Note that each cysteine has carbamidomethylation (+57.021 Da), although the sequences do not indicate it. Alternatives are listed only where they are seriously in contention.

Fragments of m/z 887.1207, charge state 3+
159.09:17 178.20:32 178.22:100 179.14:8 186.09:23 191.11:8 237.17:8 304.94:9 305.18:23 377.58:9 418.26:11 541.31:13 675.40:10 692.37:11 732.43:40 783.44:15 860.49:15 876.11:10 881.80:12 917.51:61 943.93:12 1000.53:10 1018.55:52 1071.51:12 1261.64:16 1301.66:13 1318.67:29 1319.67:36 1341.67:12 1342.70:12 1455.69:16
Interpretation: GQIK[GG]EIGWTDVGGWTGQGGSILGTK
Estimated confidence: high, 99%
Could also be: none
Formula: C117H183N33O38
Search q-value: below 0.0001
Protein match: ATP-dependent 6-phosphofructokinase, platelet type (PFKP, Q01813)
Protein positions: 456-480
Protein's organism: Homo sapiens
Neutral mass: 2658.340 Da
Residues whose order the peaks leave open: I3-K4, E5-I6, G7-V11, G13-W14, G19-I21, G23-K25
Explained peaks:
* 917.51 = y10
* 1018.55 = y11
* 732.43 = y8
* 1319.67 = y14 13C
* 1318.67 = y14
* 305.18 = y3
* 186.09 = b2
* 159.09 = Imm-W
* 1261.64 = y13
* 783.44 = b6
* 860.49 = y9
* 541.31 = b4
* 1301.66 = y24^2
* 1341.67 = b11
* 418.26 = y4
* 675.40 = y7
* 1000.53 = y11-H2O

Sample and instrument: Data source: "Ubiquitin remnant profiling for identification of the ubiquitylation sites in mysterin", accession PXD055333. The origin of the sample is Homo sapiens. Experimental condition: strain: HEK293T; material: cells; genotype: mysterin RING finger mutant (H4014N) overexpression; extract: K-ε-GG ubiquitin remnant peptide enrichment. Enzyme used for proteolysis: trypsin. The fragmentation method was HCD, and the measurements were made on Orbitrap Fusion Lumos.